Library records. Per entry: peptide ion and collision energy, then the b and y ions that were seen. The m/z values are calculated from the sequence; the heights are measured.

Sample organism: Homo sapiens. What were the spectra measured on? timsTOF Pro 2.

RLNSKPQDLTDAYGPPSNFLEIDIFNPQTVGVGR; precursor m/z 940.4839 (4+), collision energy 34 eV
* 232.140 | 734 <y2>
* 331.209 | 65 <y3>
* 388.230 | 292 <y4>
* 407.233 | 713 <y8²⁺>
* 464.254 | 55 <y9²⁺>
* 487.299 | 477 <y5>
* 537.788 | 397 <y10²⁺>
* 577.320 | 713 <b10²⁺>
* 588.346 | 357 <y6>
* 594.330 | 457 <y11²⁺>
* 634.833 | 502 <b11²⁺>
* 651.844 | 502 <y12²⁺>
* 670.352 | 437 <b12²⁺>
* 716.405 | 292 <y7>
* 751.884 | 603 <b13²⁺>
* 780.394 | 322 <b14²⁺>
* 813.458 | 653 <y8>
* 828.921 | 307 <b15²⁺>
* 829.449 | 246 <y15²⁺>
* 902.983 | 507 <y16²⁺>
* 920.963 | 407 <b17²⁺>
* 927.501 | 1000 <y9>
* 977.984 | 367 <b18²⁺>
* 1052.047 | 502 <y19²⁺>
* 1052.585 | 106 <b9>
* 1074.569 | 538 <y10>
* 1100.573 | 281 <y20²⁺>
* 1108.061 | 658 <b20²⁺>
* 1172.582 | 432 <b21²⁺>
* 1187.653 | 216 <y11>
* 1229.124 | 332 <b22²⁺>
* 1286.638 | 201 <b23²⁺>
* 1302.680 | 101 <y12>
* 1303.648 | 492 <y24²⁺>
* 1339.696 | 372 <b12>
* 1343.180 | 392 <b24²⁺>
* 1416.714 | 45 <b25²⁺>
* 1473.735 | 377 <b26²⁺>
* 1559.781 | 45 <b14>
* 1656.834 | 45 <b15>
* 1657.891 | 432 <y15>

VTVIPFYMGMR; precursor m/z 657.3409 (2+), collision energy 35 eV
* 300.192 | 384 <b3>
* 363.181 | 457 <y3>
* 413.276 | 384 <b4>
* 657.285 | 289 <y5>
* 804.353 | 336 <y6>
* 901.406 | 1000 <y7>
* 1014.490 | 375 <y8>
* 1113.558 | 228 <y9>
* 1214.606 | 151 <y10>

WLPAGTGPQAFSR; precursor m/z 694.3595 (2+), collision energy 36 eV
* 300.171 | 274 <b2>
* 397.223 | 262 <b3>
* 409.219 | 245 <y3>
* 468.261 | 277 <b4>
* 480.257 | 160 <y4>
* 525.282 | 272 <b5>
* 608.315 | 148 <y5>
* 626.330 | 160 <b6>
* 683.351 | 109 <b7>
* 705.368 | 265 <y6>
* 762.389 | 682 <y7>
* 863.437 | 277 <y8>
* 920.458 | 447 <y9>
* 991.496 | 284 <y10>
* 1088.548 | 1000 <y11>
* 1126.568 | 90 <b11>
* 1201.632 | 124 <y12>
* 1213.600 | 252 <b12>